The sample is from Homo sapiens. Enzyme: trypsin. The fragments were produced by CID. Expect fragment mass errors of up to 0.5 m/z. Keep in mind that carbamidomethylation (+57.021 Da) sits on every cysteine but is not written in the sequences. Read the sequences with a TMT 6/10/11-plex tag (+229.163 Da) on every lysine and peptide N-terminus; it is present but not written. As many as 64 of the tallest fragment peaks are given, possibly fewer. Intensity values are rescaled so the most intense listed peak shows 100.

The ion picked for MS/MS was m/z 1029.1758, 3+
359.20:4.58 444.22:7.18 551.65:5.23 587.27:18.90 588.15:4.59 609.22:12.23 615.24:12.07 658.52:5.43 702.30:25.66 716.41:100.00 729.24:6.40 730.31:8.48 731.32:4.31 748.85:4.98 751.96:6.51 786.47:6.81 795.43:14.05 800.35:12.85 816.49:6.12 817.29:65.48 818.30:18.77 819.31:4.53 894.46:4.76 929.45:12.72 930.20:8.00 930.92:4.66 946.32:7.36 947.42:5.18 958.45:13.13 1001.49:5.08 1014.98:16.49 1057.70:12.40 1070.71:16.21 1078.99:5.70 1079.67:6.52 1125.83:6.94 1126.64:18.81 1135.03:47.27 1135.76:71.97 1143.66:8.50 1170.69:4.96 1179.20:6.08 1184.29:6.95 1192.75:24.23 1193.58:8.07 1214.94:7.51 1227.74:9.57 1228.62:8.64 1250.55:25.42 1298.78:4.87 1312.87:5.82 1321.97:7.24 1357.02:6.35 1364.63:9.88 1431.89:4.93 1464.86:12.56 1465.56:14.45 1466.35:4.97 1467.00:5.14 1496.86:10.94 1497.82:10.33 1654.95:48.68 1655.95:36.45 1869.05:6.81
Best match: ELDDDERDVDASPTAGLQEAATLAPTR
Est. probability: 99%
Mass error: +0.2 ppm; Bond coverage: 20 of 26; Source protein: Piezo-type mechanosensitive ion channel component 1 (PIEZO1, Q92508); Position in protein: 154-180; Protein's organism: Homo sapiens; Neutral mass: 3084.506 Da
Ions assigned:
359.20:4.58[b1] 444.22:7.18[n/a] 551.65:5.23[b7(2+)] 587.27:18.90[b3] 588.15:4.59[b3 13C] 609.22:12.23[b8(2+)] 615.24:12.07[n/a] 658.52:5.43[y6] 702.30:25.66[b4] 716.41:100.00[b10(2+)] 729.24:6.40[y7] 730.31:8.48[n/a] 731.32:4.31[n/a] 748.85:4.98[y15(2+)] 751.96:6.51[b11(2+)] 786.47:6.81[n/a] 795.43:14.05[b12(2+) or y23(3+)] 800.35:12.85[y8] 816.49:6.12[n/a] 817.29:65.48[b5] 818.30:18.77[b5 13C] 819.31:4.53[n/a] 894.46:4.76[b14(2+)] 929.45:12.72[y9] 930.20:8.00[b15(2+)] 930.92:4.66[n/a] 946.32:7.36[b6] 947.42:5.18[b6 13C] 958.45:13.13[b16(2+)] 1001.49:5.08[n/a] 1014.98:16.49[b17(2+)] 1057.70:12.40[y10] 1070.71:16.21[y21(2+)] 1078.99:5.70[b18(2+)] 1079.67:6.52[n/a] 1125.83:6.94[n/a] 1126.64:18.81[n/a] 1135.03:47.27[y22(2+)] 1135.76:71.97[n/a] 1143.66:8.50[b19(2+)] 1170.69:4.96[y11] 1179.20:6.08[b20(2+)] 1184.29:6.95[n/a] 1192.75:24.23[y23(2+)] 1193.58:8.07[n/a] 1214.94:7.51[n/a] 1227.74:9.57[y12] 1228.62:8.64[y12 13C] 1250.55:25.42[y24(2+)] 1298.78:4.87[n/a] 1312.87:5.82[n/a] 1321.97:7.24[b23(2+)] 1357.02:6.35[b24(2+)] 1364.63:9.88[y26(2+)] 1431.89:4.93[n/a] 1464.86:12.56[n/a] 1465.56:14.45[n/a] 1466.35:4.97[n/a] 1467.00:5.14[n/a] 1496.86:10.94[y15] 1497.82:10.33[y15 13C] 1654.95:48.68[y17] 1655.95:36.45[y17 13C] 1869.05:6.81[y19]